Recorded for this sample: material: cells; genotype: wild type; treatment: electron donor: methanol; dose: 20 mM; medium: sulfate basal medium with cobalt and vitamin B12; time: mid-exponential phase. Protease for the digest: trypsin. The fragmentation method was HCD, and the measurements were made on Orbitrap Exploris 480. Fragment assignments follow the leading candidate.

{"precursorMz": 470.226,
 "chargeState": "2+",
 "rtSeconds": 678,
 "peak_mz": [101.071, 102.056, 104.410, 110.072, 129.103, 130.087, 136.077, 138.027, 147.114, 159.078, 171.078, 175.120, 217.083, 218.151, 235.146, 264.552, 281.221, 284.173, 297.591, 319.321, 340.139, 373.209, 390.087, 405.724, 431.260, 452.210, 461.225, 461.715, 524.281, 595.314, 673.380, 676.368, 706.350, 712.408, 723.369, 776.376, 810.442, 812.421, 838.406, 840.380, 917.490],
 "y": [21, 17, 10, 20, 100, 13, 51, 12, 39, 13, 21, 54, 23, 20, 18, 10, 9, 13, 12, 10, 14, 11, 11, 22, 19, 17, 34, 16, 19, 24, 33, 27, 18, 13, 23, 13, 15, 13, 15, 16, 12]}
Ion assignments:
147.114,y1 +K
524.281,y4 +FTE
595.314,y5 +A
723.369,y6 +Q
838.406,y7 +D
217.083,b2 +TD
129.103,y1-H2O
130.087,y1-NH3
706.350,y6-NH3
461.225,parent-H2O 2+
461.715,parent-NH3 2+
101.071,immonium Q
102.056,immonium E
Leading candidate: TDQAFTEK (very high)
Molecular formula: C40H62N10O16; Explained intensity: 42%; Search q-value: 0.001; Order not shown by the fragments: F5-E7